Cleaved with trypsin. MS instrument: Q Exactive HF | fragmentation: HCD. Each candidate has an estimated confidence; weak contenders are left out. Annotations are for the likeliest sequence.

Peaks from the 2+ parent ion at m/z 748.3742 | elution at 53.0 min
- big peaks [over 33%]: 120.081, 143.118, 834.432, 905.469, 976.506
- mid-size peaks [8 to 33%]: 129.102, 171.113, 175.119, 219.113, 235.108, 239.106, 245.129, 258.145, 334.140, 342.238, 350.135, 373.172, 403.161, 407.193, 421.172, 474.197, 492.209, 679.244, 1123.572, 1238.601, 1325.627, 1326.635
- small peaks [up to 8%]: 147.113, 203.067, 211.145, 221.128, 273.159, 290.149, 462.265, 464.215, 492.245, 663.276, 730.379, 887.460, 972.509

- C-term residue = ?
  R = arginine.

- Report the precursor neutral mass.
  It is 1494.734 Da, since (m/z − 1.00728) × 2 gives that value.

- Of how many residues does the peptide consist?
  Residue count: 15.

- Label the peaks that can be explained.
  120.081 -> imm. F | 143.118 -> a2 | 171.113 -> b2 | 175.119 -> y1 | 203.067 -> internal SD | 219.113 -> internal FA | 258.145 -> b3 | 290.149 -> internal FAA | 334.140 -> internal DFA | 350.135 -> internal SDF | 373.172 -> b4 | 421.172 -> internal SDFA | 462.265 -> y4 | 730.379 -> y7-NH3 | 834.432 -> y8 | 887.460 -> y9-H2O | 905.469 -> y9 | 976.506 -> y10 | 1123.572 -> y11 | 1238.601 -> y12 | 1325.627 -> y13 | 1326.635 -> y13+i

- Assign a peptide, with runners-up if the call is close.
  AVSDFAASPSTSISR
Estimated confidence: 99%

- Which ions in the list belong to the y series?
  y1, y4, y8, y9, y10, y11, y12 and y13.

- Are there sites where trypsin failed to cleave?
  No missed cleavages.

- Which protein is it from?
  Uncharacterized protein At3g52155, chloroplastic (At3g52155, Q94BY1, Arabidopsis thaliana), residues 29 to 43 (not unique: other genes encoding it, 1).

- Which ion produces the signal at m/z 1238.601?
  mz=1238.601; ion=y12; description=the last 12 residues (DFAASPSTSISR), charge 1+